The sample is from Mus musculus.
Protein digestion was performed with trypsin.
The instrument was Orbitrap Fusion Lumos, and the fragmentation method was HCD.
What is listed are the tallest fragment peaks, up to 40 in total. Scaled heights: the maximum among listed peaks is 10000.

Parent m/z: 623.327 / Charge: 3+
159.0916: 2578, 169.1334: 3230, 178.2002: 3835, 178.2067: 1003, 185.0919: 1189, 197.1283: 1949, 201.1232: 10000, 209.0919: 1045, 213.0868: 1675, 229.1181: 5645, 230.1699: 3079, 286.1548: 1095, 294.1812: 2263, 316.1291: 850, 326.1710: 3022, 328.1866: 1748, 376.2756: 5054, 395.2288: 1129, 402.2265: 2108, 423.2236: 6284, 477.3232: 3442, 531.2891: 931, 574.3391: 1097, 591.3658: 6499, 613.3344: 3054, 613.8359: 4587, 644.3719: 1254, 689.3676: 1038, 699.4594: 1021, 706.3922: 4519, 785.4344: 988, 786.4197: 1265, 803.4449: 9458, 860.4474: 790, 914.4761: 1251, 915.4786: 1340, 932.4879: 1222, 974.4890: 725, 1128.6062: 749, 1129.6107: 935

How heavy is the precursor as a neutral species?
Evaluating 3 × (m/z − 1.00728) gives 1866.959 Da.

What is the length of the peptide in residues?
The peptide has 14 residues.

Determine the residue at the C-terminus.
Residue: lysine (K).

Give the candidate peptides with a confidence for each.
DIVWEPPVEPDNTK[TMT6plex] (99%)

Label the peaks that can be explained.
376.2756 is y1 | 477.3232 is y2 | 591.3658 is y3 | 706.3922 is y4 | 803.4449 is y5 | 402.2265 is y5++ | 932.4879 is y6 | 1128.6062 is y8 | 613.3344 is y9++ | 229.1181 is b2 | 328.1866 is b3 | 574.3391 is y3-NH3 | 689.3676 is y4-NH3 | 785.4344 is y5-H2O | 786.4197 is y5-NH3 | 914.4761 is y6-H2O | 201.1232 is a2 | 169.1334 is int. PV-CO | 185.0919 is int. PD-CO | 197.1283 is int. PV | 213.0868 is int. PD | 286.1548 is int. VW | 294.1812 is int. PPV | 316.1291 is int. WE | 326.1710 is int. PVE | 423.2236 is int. EPPV | 159.0916 is imm W | 230.1699 is intact tag | 613.8359 is y9++ 13C | 915.4786 is y6-H2O 13C | 1129.6107 is y8 13C

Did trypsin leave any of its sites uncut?
No site was missed.

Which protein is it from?
Inter alpha-trypsin inhibitor, heavy chain 4 (Itih4, A6X935), residues 893 to 906.